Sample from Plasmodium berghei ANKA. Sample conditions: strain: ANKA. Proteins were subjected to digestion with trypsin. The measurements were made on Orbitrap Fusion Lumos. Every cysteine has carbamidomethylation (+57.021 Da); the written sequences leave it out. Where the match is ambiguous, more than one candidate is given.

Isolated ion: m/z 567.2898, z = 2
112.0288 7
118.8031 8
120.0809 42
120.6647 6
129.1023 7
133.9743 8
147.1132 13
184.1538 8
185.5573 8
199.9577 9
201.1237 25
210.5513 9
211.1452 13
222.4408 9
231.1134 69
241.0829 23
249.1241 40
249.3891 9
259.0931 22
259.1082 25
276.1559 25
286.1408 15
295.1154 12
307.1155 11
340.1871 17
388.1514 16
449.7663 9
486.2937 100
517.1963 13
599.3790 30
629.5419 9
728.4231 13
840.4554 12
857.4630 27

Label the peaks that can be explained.
120.08 -> F immonium, 129.10 -> y1-H2O, 147.11 -> y1, 211.15 -> internal LP, 241.08 -> internal EE-H2O, 249.12 -> a2, 259.09 -> internal EE, 259.11 -> b2-H2O, 276.16 -> y2, 340.19 -> internal ELP, 388.15 -> b3-H2O, 486.29 -> y4, 517.20 -> b4-H2O, 599.38 -> y5, 728.42 -> y6, 857.46 -> y7

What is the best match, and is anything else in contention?
EFEELPLEK
How sure: 99%

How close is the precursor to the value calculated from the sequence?
Compared with the calculated m/z (567.2899), the error amounts to -0.1 ppm.

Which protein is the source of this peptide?
P-type Ca(2+) transporter (PBANKA_0207000, A0A509ADJ6), residues 757 to 765.

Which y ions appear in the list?
y1, y2, y4, y5, y6 and y7.